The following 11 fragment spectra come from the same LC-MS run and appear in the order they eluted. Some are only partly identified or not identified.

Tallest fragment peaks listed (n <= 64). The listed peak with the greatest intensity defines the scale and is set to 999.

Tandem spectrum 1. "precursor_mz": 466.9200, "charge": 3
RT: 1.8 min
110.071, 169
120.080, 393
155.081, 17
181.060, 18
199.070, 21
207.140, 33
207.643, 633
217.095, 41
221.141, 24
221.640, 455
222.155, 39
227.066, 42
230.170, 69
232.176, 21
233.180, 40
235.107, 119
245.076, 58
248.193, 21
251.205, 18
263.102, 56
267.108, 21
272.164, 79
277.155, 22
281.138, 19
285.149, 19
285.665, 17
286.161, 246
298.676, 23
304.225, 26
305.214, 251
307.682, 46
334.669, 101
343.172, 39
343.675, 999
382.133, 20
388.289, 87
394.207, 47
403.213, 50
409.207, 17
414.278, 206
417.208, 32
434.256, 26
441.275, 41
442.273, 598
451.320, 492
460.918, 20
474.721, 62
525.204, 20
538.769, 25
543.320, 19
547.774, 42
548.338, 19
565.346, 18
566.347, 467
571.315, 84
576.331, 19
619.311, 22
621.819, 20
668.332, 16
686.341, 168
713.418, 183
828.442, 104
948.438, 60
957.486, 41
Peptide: no confident match

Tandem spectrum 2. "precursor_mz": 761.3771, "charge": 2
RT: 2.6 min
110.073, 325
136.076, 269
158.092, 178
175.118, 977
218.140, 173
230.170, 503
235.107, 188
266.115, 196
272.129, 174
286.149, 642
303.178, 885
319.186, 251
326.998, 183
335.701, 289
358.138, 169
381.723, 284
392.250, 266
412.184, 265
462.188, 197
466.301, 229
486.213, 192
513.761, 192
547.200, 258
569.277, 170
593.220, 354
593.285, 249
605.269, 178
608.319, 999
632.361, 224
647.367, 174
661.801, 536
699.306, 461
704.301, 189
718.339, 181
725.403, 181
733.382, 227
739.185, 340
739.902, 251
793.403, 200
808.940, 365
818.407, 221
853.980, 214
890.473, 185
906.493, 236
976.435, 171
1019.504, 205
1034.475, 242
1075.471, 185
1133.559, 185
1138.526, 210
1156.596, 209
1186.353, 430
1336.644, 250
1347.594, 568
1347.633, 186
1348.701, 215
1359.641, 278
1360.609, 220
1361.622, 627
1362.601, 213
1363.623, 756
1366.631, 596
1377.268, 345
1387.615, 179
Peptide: [TMTpro]-SSEYFTAEQR, firm
Mods: a TMTpro tag on the N-terminus | Calculated monoisotopic mass: 1520.7432 Da | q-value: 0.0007 | Protein: Plectin (PLEC, Q15149)
Peaks accounted for: y1 = 175.118, y2 = 303.178, b1 = 392.250, b3 = 608.319, b6 = 1019.504, b9 = 1347.633, y1-NH3 = 158.092, y2-NH3 = 286.149, internal-YFT = 412.184, Y immonium = 136.076

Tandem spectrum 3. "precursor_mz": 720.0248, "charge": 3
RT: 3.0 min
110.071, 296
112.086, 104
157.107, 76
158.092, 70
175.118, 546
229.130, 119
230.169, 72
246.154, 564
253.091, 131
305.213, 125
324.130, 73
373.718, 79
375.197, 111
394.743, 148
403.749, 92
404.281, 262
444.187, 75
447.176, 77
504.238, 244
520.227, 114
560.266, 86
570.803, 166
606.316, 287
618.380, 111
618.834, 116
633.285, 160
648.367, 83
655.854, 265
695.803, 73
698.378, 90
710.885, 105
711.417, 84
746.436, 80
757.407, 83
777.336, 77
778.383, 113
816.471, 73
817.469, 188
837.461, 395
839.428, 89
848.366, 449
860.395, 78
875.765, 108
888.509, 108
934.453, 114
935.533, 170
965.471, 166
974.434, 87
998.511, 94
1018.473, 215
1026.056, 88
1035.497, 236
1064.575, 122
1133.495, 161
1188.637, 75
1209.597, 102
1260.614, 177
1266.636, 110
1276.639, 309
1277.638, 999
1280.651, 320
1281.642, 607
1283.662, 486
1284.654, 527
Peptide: [TMTpro]-EAIQAAHDAVAQEGQC[Carbamidomethyl]R, firm
Mods: a TMTpro tag on the N-terminus and carbamidomethylation on C16 | Calculated monoisotopic mass: 2157.0558 Da | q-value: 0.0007 | Protein: Ubiquitin carboxyl-terminal hydrolase isozyme L1 (UCHL1, P09936)
Peaks accounted for: y1 = 175.118, y4 = 520.227, y6 = 777.336, y7 = 848.366, y9 = 1018.473, y10 = 1133.495, b3 = 618.380, b4 = 746.436, b5 = 817.469, b6 = 888.509, b8++ = 570.803, b9++ = 606.316, b10++ = 655.854, y1-H2O = 157.107, y1-NH3 = 158.092, b14-H2O++ = 839.428, internal-AHD = 324.130, H immonium = 110.071, R-NH3 immonium = 112.086, whole tag = 305.213

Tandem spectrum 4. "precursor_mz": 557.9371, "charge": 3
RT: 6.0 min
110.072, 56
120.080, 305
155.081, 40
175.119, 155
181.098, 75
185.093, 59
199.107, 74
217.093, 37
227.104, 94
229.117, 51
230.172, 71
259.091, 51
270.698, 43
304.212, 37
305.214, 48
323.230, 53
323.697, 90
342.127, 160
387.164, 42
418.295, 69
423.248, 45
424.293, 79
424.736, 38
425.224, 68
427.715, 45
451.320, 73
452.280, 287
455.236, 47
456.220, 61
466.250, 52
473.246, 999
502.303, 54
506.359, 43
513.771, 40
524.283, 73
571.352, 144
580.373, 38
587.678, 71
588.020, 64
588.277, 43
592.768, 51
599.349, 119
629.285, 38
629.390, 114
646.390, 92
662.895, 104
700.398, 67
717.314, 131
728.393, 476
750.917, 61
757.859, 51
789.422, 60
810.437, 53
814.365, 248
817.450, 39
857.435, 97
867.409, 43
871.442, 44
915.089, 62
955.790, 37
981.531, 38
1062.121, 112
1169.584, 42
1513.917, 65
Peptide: [TMTpro]-FFEEPEDPSNR picked at isotope +1, firm
Mods: a TMTpro tag on the N-terminus | Calculated monoisotopic mass: 1669.7909 Da | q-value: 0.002 | Protein: Serine/threonine-protein phosphatase 2A 55 kDa regulatory subunit B beta isoform (PPP2R2B, Q00005)
Peaks accounted for: y1 = 175.119, y4 = 473.246, y5 = 588.277, y6 = 717.314, y7 = 814.365, b1 = 452.280, b2 = 599.349, b3 = 728.393, b4 = 857.435, y4-H2O = 455.236, y4-NH3 = 456.220, a2 = 571.352, a3 = 700.398, internal-PS = 185.093, internal-EP-CO = 199.107, internal-EP = 227.104, internal-EE = 259.091, internal-PED = 342.127, F immonium = 120.080, whole tag = 305.214

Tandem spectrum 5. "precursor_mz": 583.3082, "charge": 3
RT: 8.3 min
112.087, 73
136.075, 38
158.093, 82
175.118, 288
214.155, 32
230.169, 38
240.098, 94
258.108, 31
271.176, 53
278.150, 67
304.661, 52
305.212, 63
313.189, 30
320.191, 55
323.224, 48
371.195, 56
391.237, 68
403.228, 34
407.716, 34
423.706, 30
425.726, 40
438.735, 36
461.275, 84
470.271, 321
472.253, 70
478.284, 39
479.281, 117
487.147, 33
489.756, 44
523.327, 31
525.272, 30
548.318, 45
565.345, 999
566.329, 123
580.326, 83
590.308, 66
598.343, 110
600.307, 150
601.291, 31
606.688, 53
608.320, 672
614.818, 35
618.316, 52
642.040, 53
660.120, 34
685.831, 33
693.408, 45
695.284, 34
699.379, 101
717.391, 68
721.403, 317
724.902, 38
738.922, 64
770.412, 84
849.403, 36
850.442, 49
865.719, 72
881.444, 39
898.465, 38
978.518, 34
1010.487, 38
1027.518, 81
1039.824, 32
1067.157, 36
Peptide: no reliable match

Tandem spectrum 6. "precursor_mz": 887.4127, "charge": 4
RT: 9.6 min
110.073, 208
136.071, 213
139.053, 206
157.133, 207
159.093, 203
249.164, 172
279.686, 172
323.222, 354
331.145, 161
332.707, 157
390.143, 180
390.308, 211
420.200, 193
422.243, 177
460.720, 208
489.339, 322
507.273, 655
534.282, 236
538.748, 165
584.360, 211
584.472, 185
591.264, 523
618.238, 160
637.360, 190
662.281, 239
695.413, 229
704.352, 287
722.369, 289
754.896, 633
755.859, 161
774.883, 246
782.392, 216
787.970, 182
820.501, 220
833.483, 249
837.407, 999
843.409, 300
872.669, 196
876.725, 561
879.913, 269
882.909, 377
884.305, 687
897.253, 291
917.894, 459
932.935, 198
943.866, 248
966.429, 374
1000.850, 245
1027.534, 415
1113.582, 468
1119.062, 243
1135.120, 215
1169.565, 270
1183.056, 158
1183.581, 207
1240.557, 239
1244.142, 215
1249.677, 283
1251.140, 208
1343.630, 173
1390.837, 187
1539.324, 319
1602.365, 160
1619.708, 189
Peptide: [TMTpro]-DSSQDEQSC[Carbamidomethyl]AAIYTTQLDDYLGGSPVQHR picked at isotope +1, fair
Peaks accounted for: y10 = 1113.582, y12 = 1343.630, y15++ = 843.409, y21++ = 1183.056, b2 = 507.273, b4 = 722.369, b5 = 837.407, b6 = 966.429, b4-H2O = 704.352, parent-NH3++++ = 882.909, internal-SC[Carbamidomethyl]AA = 390.143, H immonium = 110.073

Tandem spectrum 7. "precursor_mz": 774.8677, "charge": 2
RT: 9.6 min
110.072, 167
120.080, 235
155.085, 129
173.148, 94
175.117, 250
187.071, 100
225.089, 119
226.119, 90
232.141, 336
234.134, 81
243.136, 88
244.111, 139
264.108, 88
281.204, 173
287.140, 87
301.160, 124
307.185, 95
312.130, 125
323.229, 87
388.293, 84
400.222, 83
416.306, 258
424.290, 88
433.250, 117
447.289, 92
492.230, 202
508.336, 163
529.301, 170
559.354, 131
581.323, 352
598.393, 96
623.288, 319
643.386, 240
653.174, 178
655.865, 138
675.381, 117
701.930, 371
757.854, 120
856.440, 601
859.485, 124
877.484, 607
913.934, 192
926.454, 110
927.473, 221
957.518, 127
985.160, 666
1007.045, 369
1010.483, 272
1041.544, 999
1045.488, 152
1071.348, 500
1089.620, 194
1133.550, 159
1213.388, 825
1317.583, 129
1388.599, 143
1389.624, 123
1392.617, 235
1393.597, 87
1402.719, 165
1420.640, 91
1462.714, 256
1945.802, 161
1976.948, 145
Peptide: [TMTpro]-FEVMDEFDGR, tentative
Peaks accounted for: y1 = 175.117, y2 = 232.141, y5 = 623.288, b2 = 581.323, b5 = 926.454, b8 = 1317.583, a1 = 424.290, F immonium = 120.080

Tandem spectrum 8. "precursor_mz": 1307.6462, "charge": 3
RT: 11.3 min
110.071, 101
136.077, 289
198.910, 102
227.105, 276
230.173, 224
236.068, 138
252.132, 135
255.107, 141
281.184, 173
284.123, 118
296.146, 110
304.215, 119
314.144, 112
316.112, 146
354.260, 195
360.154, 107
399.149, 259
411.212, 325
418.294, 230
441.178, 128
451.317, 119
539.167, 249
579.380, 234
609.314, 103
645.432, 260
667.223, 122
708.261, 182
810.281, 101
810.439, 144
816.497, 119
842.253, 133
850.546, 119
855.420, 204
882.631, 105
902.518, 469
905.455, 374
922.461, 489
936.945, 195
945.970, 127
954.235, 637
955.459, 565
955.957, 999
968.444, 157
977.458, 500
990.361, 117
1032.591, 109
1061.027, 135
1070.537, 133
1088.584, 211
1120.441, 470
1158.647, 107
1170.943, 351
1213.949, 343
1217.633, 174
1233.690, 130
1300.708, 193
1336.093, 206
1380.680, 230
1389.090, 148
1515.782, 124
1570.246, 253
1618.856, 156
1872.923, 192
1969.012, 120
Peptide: [TMTpro]-LLNQEEGEYYNVPIPEGDEEGNM[Oxidation]ELRQK[TMTpro] picked at isotope +3, speculative / [TMTpro]-LLNQEEGEYYN[Deamidated]VPIPEGDEEGNM[Oxidation]ELRQK[TMTpro] picked at isotope +2, speculative / [TMTpro]-LLNQEEGEYYNVPIPEGDEEGN[Deamidated]M[Oxidation]ELRQK[TMTpro] picked at isotope +2, speculative / [TMTpro]-LLNQEEGEYYNVP[Oxidation]IPEGDEEGNMELRQK[TMTpro] picked at isotope +3, speculative
Peaks accounted for under the best match: y1 = 451.317, y2 = 579.380, b1 = 418.294, b3 = 645.432, b5 = 902.518, b7 = 1088.584, b8 = 1217.633, b9 = 1380.680, Y immonium = 136.077

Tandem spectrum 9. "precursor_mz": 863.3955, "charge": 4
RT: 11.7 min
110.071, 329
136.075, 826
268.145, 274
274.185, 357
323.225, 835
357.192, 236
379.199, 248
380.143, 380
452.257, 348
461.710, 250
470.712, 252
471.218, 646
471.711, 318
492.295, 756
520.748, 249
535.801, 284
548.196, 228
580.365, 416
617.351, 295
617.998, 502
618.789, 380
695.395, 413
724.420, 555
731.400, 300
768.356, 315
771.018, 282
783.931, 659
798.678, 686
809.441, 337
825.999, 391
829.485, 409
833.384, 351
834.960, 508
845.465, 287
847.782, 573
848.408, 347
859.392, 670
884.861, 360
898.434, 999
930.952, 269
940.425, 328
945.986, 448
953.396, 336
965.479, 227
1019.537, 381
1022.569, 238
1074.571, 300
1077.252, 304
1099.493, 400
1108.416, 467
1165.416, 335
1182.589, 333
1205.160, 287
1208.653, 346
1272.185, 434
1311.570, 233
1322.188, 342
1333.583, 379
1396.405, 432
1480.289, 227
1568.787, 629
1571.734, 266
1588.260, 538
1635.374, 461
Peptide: [TMTpro]-M[Oxidation]TEEEVEMLVAGHEDSNGC[Carbamidomethyl]INYEAFVR picked at isotope +1, speculative
Peaks accounted for: y2 = 274.185, y4 = 492.295, y7 = 898.434, b1 = 452.257, b5 = 940.425, b21++ = 1333.583, y23-NH3++ = 1311.570, H immonium = 110.071, Y immonium = 136.075

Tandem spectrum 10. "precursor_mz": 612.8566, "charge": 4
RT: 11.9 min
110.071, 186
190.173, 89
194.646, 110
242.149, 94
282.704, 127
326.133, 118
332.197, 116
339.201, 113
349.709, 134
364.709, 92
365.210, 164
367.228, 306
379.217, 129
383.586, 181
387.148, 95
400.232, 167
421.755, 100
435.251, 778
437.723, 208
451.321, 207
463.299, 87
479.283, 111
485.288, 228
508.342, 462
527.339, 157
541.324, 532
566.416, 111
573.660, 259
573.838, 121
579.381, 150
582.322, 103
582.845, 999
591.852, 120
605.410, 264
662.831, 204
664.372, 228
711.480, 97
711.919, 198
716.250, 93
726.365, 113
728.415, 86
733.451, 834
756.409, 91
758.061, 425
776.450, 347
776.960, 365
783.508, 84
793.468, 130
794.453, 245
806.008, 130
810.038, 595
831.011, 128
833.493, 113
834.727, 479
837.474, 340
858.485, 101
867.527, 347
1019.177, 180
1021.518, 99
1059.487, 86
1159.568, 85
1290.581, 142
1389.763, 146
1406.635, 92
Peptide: [TMTpro]-WQHLVLTYLQQPQGK[TMTpro] picked at isotope +1, firm
Mods: a TMTpro tag on the N-terminus and a TMTpro tag on K15 | Calculated monoisotopic mass: 2446.3982 Da | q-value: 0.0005 | Protein: Lysosomal-trafficking regulator (LYST, Q99698)
Peaks accounted for: y1 = 451.321, y2 = 508.342, y4 = 733.451, y4++ = 367.228, b3 = 756.409, b4++ = 435.251, b6++ = 541.324, b7++ = 591.852, b7-H2O++ = 582.845, b8-H2O++ = 664.372, a1 = 463.299, a3 = 728.415, H immonium = 110.071

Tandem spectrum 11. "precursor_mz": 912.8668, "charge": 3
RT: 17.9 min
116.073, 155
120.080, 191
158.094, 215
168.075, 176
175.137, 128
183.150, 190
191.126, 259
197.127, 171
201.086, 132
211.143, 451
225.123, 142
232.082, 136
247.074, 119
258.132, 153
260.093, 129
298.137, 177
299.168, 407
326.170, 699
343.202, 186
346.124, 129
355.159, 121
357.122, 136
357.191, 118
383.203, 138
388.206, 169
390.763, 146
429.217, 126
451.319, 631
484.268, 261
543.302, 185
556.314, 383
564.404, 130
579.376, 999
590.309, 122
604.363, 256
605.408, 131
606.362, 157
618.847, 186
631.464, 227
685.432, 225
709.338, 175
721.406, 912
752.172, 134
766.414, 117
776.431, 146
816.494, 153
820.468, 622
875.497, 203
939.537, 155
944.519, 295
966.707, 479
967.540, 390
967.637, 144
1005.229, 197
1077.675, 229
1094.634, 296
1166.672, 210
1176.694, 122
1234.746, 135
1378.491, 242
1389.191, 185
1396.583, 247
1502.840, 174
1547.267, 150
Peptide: [TMTpro]-N[Deamidated]STIVFPLPIDMLQGIIGAK[TMTpro], fair
Peaks accounted for: y1 = 451.319, y3 = 579.376, y9 = 1234.746, b4 = 721.406, b5 = 820.468, b6 = 967.540, b11 = 1502.840, b3-H2O = 590.309, internal-LQG = 299.168, internal-PID = 326.170, F immonium = 120.080

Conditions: Source organism: Homo sapiens. The sample: run type: fraction series; material: spinal cord tissue; extract: high-pH reversed-phase peptide fraction; fraction: 49. The peptides result from digestion with trypsin. The instrument in this experiment was Orbitrap Astral; ions were fragmented by HCD.